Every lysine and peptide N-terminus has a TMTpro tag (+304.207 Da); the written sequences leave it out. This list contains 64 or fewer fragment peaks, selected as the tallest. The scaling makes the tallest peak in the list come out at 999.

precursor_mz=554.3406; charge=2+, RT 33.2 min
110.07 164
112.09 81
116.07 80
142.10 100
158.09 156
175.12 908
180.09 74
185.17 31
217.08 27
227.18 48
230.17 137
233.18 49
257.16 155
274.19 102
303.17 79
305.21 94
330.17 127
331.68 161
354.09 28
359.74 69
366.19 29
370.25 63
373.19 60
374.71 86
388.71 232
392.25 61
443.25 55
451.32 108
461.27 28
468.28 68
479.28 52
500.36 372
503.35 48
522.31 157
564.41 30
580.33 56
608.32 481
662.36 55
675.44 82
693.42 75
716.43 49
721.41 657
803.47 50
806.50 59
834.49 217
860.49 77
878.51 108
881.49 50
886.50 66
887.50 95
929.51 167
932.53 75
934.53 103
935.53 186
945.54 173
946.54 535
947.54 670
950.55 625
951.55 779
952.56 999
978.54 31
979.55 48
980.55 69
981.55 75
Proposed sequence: SSELLVR - 0.99
Modified residues: only the fixed ones; Elemental formula: C42[13C]7H87N11[15N]2O15; Precursor mass error: +4.2 ppm; Explained intensity: 36%; Bond coverage: 6 of 6; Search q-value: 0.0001; Protein match: Kinesin light chain 4 (Klc4, Q9DBS5); Residues: 565-571; Observed mass: 1106.667 Da; Order taken from the database: none
Peak identities: 112.09 is immonium R-NH3, 158.09 is y1-NH3, 175.12 is y1, 257.16 is y2-NH3, 274.19 is y2, 305.21 is tag ion, 330.17 is SEL internal, 370.25 is y3-NH3, 392.25 is b1, 443.25 is SELL internal, 461.27 is b2-H2O, 479.28 is b2, 500.36 is y4, 580.33 is a3, 608.32 is b3, 693.42 is a4, 716.43 is y6, 721.41 is b4, 806.50 is a5, 834.49 is b5

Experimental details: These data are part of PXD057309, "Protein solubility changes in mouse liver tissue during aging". Sample from Mus musculus. Sample conditions: run type: fraction series; material: liver; fraction: 31. The peptides result from digestion with trypsin. How were the spectra acquired? On Orbitrap Exploris 480, using HCD.